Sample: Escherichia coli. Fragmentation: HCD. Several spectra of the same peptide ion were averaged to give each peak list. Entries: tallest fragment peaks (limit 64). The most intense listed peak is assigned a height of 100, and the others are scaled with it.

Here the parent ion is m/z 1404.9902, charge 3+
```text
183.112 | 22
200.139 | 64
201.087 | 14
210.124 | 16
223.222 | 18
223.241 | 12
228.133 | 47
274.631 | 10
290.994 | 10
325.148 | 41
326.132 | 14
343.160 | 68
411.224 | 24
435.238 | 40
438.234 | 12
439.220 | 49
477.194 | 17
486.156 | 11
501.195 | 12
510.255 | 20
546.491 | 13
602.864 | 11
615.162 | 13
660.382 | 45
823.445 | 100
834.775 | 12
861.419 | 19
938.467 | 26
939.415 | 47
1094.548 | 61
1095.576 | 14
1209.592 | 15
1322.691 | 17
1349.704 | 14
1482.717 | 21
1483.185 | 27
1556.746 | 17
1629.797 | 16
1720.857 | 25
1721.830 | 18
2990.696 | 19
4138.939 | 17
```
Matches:
* QVDIAEDNAFFPSEYSLSQYTSPVSDLDGVDYPKPYR (90%)
Chemical formula: C190H274N44O65
Intensity explained: 69%
Backbone bonds with an ion: 11 of 36
Protein match: Protein/nucleic acid deglycase 1 (hchA, P31658)
Order not shown by the fragments: Q1-V2, I4-D7, N8-S22, P23-D26, G29-V30, P33-K34, P35-R37
Matched peaks: y3+ at 435.238 | y5+ at 660.382 | y6+ at 823.445 | y7+ at 938.467 | y9+ at 1094.548 | y10+ at 1209.592 | y11+ at 1322.691 | y15+ at 1720.857 | y30++ at 1721.830 | b2+ at 228.133 | b3+ at 343.160 | b2-H2O+ at 210.124 | b3-H2O+ at 325.148 | b3-NH3+ at 326.132 | b4-H2O+ at 438.234 | b4-NH3+ at 439.220 | b5-NH3+ at 510.255 | b9-NH3+ at 939.415 | a2+ at 200.139 | int. AE at 201.087 | int. PSEY at 477.194